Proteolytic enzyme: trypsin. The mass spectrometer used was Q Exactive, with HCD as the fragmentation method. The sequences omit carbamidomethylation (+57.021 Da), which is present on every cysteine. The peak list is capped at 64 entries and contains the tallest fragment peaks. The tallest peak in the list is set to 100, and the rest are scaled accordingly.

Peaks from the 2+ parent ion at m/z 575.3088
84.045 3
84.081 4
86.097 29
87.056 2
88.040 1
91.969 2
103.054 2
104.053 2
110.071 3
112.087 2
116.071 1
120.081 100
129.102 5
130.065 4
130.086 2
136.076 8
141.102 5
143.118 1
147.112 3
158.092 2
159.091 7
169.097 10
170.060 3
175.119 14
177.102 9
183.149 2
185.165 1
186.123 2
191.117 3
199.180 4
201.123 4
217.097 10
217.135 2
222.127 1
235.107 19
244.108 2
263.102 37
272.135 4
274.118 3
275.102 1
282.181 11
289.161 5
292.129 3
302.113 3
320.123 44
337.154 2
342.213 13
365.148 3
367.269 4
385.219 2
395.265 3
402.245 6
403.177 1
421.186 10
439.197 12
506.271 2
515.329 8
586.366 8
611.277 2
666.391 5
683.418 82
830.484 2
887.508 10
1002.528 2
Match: FDGFPALINR
Probability correct: 99%
Chemical formula: C54H80N14O14 | Calculated monoisotopic mass: 1148.5978 Da | Backbone bonds with an ion: 9 of 9 | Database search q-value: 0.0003 | Residues whose order the peaks leave open: none
Explained peaks:
84.045 3 unassigned
84.081 4 unassigned
86.097 29 imm. L/I
87.056 2 imm. N
88.040 1 imm. D
91.969 2 unassigned
103.054 2 unassigned
104.053 2 unassigned
110.071 3 unassigned
112.087 2 imm. R-NH3
116.071 1 unassigned
120.081 100 imm. F
129.102 5 unassigned
130.065 4 unassigned
130.086 2 unassigned
136.076 8 unassigned
141.102 5 int(PA-CO)
143.118 1 unassigned
147.112 3 unassigned
158.092 2 y_1-NH3
159.091 7 unassigned
169.097 10 int(PA)
170.060 3 unassigned
175.119 14 y_1
177.102 9 unassigned
183.149 2 unassigned
185.165 1 unassigned
186.123 2 unassigned
191.117 3 unassigned
199.180 4 unassigned
201.123 4 unassigned
217.097 10 unassigned
217.135 2 unassigned
222.127 1 unassigned
235.107 19 a_2
244.108 2 unassigned
263.102 37 b_2
272.135 4 y_2-NH3
274.118 3 unassigned
275.102 1 unassigned
282.181 11 int(PAL)
289.161 5 y_2
292.129 3 a_3
302.113 3 b_3-H2O
320.123 44 b_3
337.154 2 unassigned
342.213 13 y_6++
365.148 3 unassigned
367.269 4 unassigned
385.219 2 y_3-NH3
395.265 3 int(PALI)
402.245 6 y_3
403.177 1 unassigned
421.186 10 unassigned
439.197 12 unassigned
506.271 2 unassigned
515.329 8 y_4
586.366 8 y_5
611.277 2 unassigned
666.391 5 y_6-NH3
683.418 82 y_6
830.484 2 y_7
887.508 10 y_8
1002.528 2 y_9